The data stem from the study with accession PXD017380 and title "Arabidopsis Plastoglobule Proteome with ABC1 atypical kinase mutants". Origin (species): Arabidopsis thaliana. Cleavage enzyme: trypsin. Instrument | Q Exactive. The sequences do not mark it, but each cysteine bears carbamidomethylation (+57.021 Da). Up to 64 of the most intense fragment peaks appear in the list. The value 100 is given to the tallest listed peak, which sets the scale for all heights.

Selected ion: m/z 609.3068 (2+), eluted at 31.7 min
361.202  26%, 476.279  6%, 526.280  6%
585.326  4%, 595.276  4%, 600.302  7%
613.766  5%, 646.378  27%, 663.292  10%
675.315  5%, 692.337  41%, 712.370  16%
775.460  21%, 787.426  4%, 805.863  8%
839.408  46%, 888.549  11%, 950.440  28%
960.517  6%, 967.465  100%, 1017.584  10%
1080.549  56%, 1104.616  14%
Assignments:
- y6, 692.337
- y7, 839.408
- y8, 967.465
- y9, 1080.549
- b4, 526.280
- y6-NH3, 675.315
- y8-NH3, 950.440
- b3-H2O, 361.202
- prec-H2O^2, 600.302
Putative IDs:
  HLQFPSFADR (firm, 99%)
PTMs: none
Molecular formula: C56H80N16O15
Monoisotopic mass: 1216.5989 Da
Mass error: +0.1 ppm
Matched intensity: 68%
Precursor neutral mass: 1216.599 Da